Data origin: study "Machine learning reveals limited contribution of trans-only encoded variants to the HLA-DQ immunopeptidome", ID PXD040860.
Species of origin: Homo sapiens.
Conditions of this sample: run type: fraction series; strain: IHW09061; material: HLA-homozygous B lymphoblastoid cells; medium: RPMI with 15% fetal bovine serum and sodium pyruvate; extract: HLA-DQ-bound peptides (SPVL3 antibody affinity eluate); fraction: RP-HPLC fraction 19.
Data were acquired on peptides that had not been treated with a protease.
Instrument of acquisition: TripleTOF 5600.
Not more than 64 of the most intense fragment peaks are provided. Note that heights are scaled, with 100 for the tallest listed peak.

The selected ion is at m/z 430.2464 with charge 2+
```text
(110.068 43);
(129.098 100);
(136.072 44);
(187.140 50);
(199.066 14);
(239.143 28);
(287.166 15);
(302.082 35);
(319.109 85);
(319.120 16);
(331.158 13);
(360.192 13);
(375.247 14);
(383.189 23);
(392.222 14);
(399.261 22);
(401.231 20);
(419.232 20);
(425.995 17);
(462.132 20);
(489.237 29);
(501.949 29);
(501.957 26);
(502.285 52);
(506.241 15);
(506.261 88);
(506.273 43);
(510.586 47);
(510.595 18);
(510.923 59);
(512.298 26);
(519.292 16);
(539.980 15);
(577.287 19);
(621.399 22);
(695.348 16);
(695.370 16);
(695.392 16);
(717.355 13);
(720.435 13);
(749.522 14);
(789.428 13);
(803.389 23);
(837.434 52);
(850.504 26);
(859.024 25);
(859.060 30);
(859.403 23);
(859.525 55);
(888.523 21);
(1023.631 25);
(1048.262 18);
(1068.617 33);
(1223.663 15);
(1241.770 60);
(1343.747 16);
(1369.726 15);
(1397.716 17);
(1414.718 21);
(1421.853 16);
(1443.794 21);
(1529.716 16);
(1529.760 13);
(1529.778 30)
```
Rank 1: none found